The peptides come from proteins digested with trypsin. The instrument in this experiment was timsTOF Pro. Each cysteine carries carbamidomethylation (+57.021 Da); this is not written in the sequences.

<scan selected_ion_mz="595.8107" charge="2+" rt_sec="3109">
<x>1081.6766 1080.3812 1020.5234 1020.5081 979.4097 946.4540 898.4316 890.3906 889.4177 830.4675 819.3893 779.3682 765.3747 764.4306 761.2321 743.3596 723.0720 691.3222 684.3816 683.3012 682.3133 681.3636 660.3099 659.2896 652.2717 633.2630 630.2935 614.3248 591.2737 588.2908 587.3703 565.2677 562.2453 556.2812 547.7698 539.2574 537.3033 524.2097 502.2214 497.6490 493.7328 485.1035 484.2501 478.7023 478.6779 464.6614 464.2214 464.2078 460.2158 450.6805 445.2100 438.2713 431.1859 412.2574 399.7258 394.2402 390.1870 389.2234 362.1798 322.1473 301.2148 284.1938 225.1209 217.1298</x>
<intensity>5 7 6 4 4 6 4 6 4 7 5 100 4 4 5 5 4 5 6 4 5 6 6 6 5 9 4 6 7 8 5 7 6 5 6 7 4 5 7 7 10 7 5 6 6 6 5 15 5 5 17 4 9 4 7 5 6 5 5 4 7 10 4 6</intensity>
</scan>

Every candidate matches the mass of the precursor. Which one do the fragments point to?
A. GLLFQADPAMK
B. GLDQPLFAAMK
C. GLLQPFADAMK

It is C, GLLQPFADAMK. Matched b and y ion counts: 2 for A, 2 for B and 7 for C.

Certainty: 0.99
Fragment matches: {"284.19": "b3", "390.19": "y7(2+)", "394.24": "b4-H2O", "412.26": "b4", "431.19": "internal PFAD", "445.21": "y8-H2O(2+)", "464.22": "y4", "502.22": "internal PFADA", "633.26": "internal PFADAM", "682.31": "y6", "779.37": "y7", "889.42": "y8-H2O", "890.39": "y8-NH3", "1020.52": "y9"}